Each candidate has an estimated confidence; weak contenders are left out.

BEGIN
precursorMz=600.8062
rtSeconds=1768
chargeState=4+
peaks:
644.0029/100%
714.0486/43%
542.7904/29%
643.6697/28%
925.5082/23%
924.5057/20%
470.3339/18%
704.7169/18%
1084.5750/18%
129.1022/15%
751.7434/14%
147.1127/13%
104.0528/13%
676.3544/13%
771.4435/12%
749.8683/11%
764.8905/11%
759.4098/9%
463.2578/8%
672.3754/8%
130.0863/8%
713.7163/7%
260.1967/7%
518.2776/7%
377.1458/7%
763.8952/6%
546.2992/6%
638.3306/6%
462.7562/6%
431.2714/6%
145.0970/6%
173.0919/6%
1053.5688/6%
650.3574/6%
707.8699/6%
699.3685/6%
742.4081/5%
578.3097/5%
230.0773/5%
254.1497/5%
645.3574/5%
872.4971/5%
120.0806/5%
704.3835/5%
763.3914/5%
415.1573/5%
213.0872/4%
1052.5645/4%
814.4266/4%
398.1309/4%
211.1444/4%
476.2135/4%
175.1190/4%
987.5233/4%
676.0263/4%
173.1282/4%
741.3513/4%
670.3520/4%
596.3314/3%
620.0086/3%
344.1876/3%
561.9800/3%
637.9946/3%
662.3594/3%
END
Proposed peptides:
- MKIALDVMGGDNAPDINVDGAKR (confident, 99%)
PTMs: none; Elemental formula: C100H170N30O34S2; Theoretical neutral mass: 2399.1937 Da; Matched intensity: 22%; Backbone bonds with an ion: 11 of 22; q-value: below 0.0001; Species: Akkermansia muciniphila; Observed mass: 2399.196 Da
Peak labels: imm. M (104.0528); y1 (175.1190); internal-GGD (230.0773); y4 (431.2714); y10^2+ (542.7904); y5 (546.2992); y11^2+ (578.3097); b6 (672.3754); y15-NH3^2+ (741.3513); y15^2+ (749.8683); y7 (759.4098); b7 (771.4435); y8 (872.4971); y9 (987.5233); y10 (1084.5750)

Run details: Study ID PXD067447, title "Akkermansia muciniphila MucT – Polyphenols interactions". Taxon: Akkermansia muciniphila ATCC BAA-835. Experimental condition: strain: MucT (ATCC BAA-835); material: cells; medium: basal medium; treatment: vehicle control; time: 21 h. Digestion enzyme: trypsin. Instrument and fragmentation method: Orbitrap Exploris 480, HCD.